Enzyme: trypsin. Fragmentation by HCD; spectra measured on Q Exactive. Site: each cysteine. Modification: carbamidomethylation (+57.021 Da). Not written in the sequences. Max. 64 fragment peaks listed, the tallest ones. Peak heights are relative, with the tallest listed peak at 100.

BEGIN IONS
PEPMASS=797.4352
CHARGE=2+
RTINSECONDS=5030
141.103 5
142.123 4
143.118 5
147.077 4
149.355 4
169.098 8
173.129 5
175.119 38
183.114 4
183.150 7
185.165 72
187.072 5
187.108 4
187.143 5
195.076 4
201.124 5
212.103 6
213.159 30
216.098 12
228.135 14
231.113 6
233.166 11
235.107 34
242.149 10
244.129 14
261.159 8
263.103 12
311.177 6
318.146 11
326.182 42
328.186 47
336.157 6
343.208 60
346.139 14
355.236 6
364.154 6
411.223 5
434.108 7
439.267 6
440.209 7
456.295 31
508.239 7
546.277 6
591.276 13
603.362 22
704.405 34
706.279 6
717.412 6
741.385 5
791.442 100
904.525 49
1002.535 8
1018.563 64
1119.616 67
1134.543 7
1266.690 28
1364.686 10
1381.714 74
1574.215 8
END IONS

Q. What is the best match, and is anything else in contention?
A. LVDFTNLSTFLPAR, probability 0.99

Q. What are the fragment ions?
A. 791.442 (y7), 1381.714 (y12), 185.165 (a2), 1119.616 (y10), 1018.563 (y9), 343.208 (y3), 904.525 (y8), 328.186 (b3), 326.182 (y3-NH3), 175.119 (y1), 704.405 (y6), 235.107 (DF-CO internal), 456.295 (y4), 213.159 (b2), 1266.690 (y11), 603.362 (y5), 228.135 (NL internal), 263.103 (DF internal), 216.098 (TN internal), 318.146 (STF-H2O internal), 233.166 (FL-CO internal), 1364.686 (y12-NH3), 169.098 (PA internal), 261.159 (FL internal), 439.267 (y4-NH3), 336.157 (STF internal), 141.103 (PA-CO internal), 173.129 (LS-CO internal), 201.124 (LS internal), 183.114 (LS-H2O internal)